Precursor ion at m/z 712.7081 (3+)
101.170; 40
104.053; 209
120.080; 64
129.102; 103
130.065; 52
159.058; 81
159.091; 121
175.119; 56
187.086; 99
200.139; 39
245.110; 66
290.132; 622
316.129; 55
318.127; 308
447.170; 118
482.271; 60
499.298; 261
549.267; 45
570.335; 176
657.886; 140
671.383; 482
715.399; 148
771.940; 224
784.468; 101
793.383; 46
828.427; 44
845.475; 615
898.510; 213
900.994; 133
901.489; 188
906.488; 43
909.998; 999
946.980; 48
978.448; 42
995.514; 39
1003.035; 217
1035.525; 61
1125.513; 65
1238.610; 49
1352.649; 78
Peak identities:
immonium M: 104.053
immonium F: 120.080
immonium W: 159.091
y1: 175.119
a2: 290.132
int(WE): 316.129
b2: 318.127
b3: 447.170
y4-NH3: 482.271
y4: 499.298
y5: 570.335
y11++: 657.886
y6: 671.383
y12++: 715.399
y13++: 771.940
y7: 784.468
y14++: 845.475
y8: 898.510
y15-H2O++: 900.994
y15-NH3++: 901.489
y15++: 909.998
b7: 978.448
y16++: 1003.035
b8: 1125.513
b9: 1238.610
b10: 1352.649
Potential peptides: {"MWEFLDRFINITAPNIR": "99%"}
Calculated monoisotopic mass: 2135.0986 Da; Protein match: Large ribosomal subunit protein uL5 (rplE, B2UQM3); Neutral mass: 2135.102 Da

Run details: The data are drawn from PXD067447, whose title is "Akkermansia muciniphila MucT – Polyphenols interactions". organism=Akkermansia muciniphila ATCC BAA-835. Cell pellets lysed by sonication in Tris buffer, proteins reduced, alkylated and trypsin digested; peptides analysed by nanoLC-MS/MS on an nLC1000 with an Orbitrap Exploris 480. Sample details: strain: MucT (ATCC BAA-835); material: cells; medium: basal medium; treatment: vehicle control; time: 21 h. Enzymatic digestion was performed using trypsin. Instrument: Orbitrap Exploris 480 (fragmentation by HCD).